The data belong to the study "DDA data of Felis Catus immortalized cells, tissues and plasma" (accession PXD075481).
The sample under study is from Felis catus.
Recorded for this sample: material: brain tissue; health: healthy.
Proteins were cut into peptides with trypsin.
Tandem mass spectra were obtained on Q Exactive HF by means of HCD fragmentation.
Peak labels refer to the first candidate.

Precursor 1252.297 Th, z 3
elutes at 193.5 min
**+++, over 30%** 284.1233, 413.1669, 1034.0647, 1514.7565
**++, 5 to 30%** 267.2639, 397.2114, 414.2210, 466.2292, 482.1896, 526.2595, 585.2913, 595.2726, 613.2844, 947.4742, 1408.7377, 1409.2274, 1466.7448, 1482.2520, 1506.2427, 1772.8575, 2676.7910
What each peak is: {"y26^2+": 1409.23, "y27^2+": 1466.74, "y33^2+": 1772.86, "b4": 397.21, "b5": 526.26, "b6": 613.28, "y28-H2O^2+": 1506.24, "b6-H2O": 595.27, "a6": 585.29, "internal PAD": 284.12, "internal PADE": 413.17}
Suggested sequence: LPADESLPDCVFVEDVAVVCEETALITRPGAPSRR
Confidence in the match: tentative
Observed mass: 3753.869 Da